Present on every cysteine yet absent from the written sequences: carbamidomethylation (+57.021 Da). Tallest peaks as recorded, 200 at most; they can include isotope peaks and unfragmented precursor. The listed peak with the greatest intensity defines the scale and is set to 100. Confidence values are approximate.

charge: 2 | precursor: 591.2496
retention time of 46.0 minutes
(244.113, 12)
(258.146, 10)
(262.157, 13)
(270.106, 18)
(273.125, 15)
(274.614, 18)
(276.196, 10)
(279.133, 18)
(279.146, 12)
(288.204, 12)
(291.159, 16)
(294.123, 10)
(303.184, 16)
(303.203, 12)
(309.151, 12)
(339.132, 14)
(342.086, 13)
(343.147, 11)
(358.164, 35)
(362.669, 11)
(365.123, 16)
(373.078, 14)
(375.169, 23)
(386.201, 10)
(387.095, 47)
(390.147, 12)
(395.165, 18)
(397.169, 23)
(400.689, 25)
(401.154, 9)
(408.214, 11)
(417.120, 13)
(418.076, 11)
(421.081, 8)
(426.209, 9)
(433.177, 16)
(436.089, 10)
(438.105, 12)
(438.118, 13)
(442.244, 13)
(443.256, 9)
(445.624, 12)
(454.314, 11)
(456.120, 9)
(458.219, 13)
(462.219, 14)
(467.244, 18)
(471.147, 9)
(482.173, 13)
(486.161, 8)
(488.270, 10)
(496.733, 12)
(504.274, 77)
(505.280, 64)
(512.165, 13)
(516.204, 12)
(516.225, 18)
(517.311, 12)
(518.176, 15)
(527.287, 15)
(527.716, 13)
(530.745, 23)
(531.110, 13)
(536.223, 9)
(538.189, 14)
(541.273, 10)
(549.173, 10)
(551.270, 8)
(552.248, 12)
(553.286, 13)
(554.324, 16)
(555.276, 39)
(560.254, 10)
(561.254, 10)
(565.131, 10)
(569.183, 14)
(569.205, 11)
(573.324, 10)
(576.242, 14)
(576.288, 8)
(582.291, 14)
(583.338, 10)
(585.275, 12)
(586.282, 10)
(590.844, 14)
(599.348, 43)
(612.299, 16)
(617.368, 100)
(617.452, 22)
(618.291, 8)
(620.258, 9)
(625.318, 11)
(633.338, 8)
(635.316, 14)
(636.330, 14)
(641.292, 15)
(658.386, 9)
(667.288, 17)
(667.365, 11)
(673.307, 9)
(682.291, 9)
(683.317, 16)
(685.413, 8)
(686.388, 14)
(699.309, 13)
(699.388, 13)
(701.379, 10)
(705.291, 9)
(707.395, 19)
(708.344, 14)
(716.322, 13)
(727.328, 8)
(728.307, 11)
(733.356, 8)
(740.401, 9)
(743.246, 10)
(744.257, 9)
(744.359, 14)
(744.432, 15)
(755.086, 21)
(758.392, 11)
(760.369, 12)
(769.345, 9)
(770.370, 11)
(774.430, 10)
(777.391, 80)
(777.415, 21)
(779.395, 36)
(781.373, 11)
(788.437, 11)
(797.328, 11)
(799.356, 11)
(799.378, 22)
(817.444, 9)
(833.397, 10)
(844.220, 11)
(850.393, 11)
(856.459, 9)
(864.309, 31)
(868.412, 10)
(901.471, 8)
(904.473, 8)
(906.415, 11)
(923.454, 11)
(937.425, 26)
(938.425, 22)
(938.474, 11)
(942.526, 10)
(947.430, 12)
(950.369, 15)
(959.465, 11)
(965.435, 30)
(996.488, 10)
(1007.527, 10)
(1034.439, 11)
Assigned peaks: 504.274 y4, 617.368 y5 +L, 777.391 y6 +C, 937.425 y7 +C, 565.131 b4, 273.125 y2-NH3, 386.201 y3-NH3, 599.348 y5-H2O, 760.369 y6-NH3, 1034.439 y8-H2O, 387.095 b3-H2O, 375.169 int. CLT, 938.425 y7 iso1
Peptide call: EDCCLTIDR 0.99
Modified residues: only the fixed ones
Calculated monoisotopic mass: 1180.4853 Da
Error: -0.5 ppm
Protein's organism: Schizosaccharomyces pombe
Measured neutral mass: 1180.485 Da
Order not fixed by the main ion series: E1-D2, T6-R9

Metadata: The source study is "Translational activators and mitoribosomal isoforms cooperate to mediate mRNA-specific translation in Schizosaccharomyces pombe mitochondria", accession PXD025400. Taxonomy: Schizosaccharomyces pombe 927. Experimental condition: material: mitochondria; extract: anti-cMyc immunoprecipitate. The digest was prepared with trypsin. Spectrometer: timsTOF Pro.